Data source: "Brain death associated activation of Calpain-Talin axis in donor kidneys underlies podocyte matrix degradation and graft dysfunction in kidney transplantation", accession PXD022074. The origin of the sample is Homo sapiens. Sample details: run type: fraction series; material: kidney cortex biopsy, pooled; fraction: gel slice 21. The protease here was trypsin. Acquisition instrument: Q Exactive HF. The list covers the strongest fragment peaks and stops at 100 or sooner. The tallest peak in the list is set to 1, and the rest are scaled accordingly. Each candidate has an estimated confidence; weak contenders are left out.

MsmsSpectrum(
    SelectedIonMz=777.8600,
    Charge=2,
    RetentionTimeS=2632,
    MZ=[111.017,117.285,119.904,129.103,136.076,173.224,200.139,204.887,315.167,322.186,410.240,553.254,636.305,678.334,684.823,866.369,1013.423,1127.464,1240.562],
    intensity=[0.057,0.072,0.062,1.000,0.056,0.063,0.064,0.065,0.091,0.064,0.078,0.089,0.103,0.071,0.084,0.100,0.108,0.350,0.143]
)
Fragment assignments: 322.186 is y2+ +FR, 636.305 is y5+ +NAE, 866.369 is y7+ +DD, 1013.423 is y8+ +F, 1127.464 is y9+ +N, 1240.562 is y10+ +I, 684.823 is y11++ +K, 315.167 is b3+ +DAK, 410.240 is b4-H2O+, 200.139 is internal AK
ID: DAKINFDDNAEFR - 0.99
Matched intensity: 44%
Cleavages seen: 7 of 12
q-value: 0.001
From protein: Succinate--CoA ligase [GDP-forming] subunit beta, mitochondrial (SUCLG2, Q96I99)
Protein's organism: Homo sapiens
Termini: one end was not made by the enzyme
Order taken from the database: D1-A2, N9-E11, F12-R13